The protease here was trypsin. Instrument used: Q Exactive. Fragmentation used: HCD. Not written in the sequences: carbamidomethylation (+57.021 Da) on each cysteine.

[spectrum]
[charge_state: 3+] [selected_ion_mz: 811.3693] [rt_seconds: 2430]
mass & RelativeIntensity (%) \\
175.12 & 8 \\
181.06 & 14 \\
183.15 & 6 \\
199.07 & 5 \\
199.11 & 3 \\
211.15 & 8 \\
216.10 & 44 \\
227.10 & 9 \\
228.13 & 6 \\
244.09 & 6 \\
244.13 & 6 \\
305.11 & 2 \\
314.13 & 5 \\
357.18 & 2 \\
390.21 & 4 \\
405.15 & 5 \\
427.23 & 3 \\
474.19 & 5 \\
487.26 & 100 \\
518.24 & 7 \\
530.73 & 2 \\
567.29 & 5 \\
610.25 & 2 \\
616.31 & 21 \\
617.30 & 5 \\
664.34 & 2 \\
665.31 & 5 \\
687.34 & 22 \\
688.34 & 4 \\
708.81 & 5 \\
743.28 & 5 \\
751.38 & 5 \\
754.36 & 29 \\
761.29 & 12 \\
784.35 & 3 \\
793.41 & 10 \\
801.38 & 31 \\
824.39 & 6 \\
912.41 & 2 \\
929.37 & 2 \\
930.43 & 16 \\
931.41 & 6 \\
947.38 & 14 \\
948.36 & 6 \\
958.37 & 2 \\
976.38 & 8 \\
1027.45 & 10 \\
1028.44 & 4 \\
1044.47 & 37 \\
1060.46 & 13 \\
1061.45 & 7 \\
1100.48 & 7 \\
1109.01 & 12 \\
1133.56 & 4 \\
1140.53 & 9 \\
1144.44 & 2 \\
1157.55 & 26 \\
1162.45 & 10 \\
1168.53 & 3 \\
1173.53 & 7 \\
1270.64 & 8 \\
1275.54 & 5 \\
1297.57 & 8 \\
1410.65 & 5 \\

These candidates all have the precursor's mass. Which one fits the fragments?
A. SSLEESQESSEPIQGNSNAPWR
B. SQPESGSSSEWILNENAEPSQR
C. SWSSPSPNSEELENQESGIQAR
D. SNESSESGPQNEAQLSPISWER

B.

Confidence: 99%
Fragment ions: 175.12 (y(1)) | 199.07 (b(2)-NH3) | 199.11 (int. PE-CO) | 216.10 (b(2)) | 227.10 (int. PE) | 228.13 (int. LN) | 244.09 (int. NE) | 244.13 (y(4)^2+) | 314.13 (int. PES) | 357.18 (int. LNE) | 390.21 (y(3)) | 487.26 (y(4)) | 616.31 (y(5)) | 687.34 (y(6)) | 743.28 (b(8)-NH3) | 784.35 (y(7)-NH3) | 801.38 (y(7)) | 912.41 (y(8)-H2O) | 930.43 (y(8)) | 958.37 (b(10)-H2O) | 976.38 (b(10)) | 1027.45 (y(9)-NH3) | 1044.47 (y(9)) | 1060.46 (y(19)^2+) | 1100.48 (y(20)-NH3^2+) | 1109.01 (y(20)^2+) | 1140.53 (y(10)-NH3) | 1144.44 (b(11)-H2O) | 1157.55 (y(10)) | 1162.45 (b(11)) | 1270.64 (y(11)) | 1275.54 (b(12))